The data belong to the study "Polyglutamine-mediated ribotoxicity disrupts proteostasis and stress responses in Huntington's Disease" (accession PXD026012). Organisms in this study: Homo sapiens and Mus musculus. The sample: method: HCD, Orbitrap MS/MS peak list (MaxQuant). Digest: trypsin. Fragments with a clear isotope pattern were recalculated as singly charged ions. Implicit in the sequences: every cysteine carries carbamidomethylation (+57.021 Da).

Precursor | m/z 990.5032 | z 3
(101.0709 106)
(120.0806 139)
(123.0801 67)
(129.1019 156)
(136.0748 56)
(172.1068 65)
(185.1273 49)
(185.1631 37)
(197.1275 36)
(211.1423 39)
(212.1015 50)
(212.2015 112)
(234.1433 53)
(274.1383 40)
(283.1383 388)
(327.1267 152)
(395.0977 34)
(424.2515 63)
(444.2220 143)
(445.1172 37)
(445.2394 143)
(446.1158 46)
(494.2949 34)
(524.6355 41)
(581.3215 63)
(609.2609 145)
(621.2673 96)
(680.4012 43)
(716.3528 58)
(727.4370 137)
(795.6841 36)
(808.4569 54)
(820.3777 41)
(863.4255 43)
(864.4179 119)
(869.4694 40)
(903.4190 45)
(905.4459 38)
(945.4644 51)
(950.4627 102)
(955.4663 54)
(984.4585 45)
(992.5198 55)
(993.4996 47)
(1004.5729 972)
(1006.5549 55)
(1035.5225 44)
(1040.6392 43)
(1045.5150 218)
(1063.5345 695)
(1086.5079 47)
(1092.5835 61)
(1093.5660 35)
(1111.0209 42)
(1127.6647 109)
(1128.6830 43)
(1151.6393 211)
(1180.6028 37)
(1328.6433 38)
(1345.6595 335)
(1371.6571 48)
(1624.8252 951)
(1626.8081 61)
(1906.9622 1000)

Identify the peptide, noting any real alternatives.
NKSGSLEFSIPGQPNDFFPVQVSFISK
ID confidence: 99%

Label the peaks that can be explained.
1906.9622 [y_17], 1004.5729 [y_9], 1624.8252 [y_14], 1063.5345 [b_10], 283.1383 [int PGQ], 1345.6595 [b_13], 1045.5150 [b_10-H2O], 1151.6393 [y_10], 129.1019 [y_1-H2O], 327.1267 [int PND], 609.2609 [int PGQPND], 445.2394 [int FSIP], 120.0806 [immonium F], 101.0709 [immonium Q], 950.4627 [b_9], 621.2673 [int PNDFF], 581.3215 [y_5], 424.2515 [int PVQV], 716.3528 [b_7], 808.4569 [y_7], 234.1433 [y_2], 945.4644 [y_17-NH3++], 212.1015 [int PN], 863.4255 [b_8], 680.4012 [y_6], 211.1423 [int IP], 1328.6433 [b_13-NH3], 905.4459 [y_16++], 197.1275 [int PV], 494.2949 [y_4]